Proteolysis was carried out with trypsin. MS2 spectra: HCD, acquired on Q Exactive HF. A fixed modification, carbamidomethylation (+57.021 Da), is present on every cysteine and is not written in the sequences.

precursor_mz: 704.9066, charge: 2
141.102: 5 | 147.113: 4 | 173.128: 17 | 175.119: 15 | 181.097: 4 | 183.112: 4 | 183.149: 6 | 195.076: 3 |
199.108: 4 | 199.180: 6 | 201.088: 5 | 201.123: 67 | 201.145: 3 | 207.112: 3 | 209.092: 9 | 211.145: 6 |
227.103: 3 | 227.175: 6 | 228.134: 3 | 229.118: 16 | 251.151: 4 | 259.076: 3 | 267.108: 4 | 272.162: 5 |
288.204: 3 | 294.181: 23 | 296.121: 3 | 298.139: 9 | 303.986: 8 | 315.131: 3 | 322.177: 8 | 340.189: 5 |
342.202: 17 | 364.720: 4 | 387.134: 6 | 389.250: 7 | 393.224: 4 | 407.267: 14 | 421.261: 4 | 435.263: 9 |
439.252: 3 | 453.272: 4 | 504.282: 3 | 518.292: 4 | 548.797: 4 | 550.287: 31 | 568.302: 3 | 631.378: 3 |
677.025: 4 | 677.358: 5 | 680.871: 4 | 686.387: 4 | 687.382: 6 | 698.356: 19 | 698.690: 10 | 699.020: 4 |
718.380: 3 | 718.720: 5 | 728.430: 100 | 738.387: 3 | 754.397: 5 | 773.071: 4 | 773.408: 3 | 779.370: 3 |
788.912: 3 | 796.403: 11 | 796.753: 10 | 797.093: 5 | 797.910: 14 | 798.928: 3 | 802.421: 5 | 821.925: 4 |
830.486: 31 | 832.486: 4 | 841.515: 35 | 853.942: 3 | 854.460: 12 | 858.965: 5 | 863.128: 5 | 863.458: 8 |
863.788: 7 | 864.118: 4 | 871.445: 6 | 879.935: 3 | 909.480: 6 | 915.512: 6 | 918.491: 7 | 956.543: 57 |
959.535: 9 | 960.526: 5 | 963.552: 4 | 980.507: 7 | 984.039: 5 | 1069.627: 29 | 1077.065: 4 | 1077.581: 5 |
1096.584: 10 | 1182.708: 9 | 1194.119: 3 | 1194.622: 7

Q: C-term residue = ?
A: R = arginine.

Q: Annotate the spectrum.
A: 175.119 [y1], 199.108 [a2], 209.092 [b2-18], 227.103 [b2], 288.204 [y2], 322.177 [b3-18], 340.189 [b3], 342.202 [int. ILD], 364.720 [y6^2], 389.250 [y3], 421.261 [y7^2], 435.263 [b4-18], 439.252 [int. PILD], 453.272 [b4], 518.292 [y4], 550.287 [b5-18], 568.302 [b5], 631.378 [y5], 728.430 [y6], 841.515 [y7], 956.543 [y8], 1069.627 [y9], 1182.708 [y10]

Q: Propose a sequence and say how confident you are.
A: EPILDLPLETIR - confident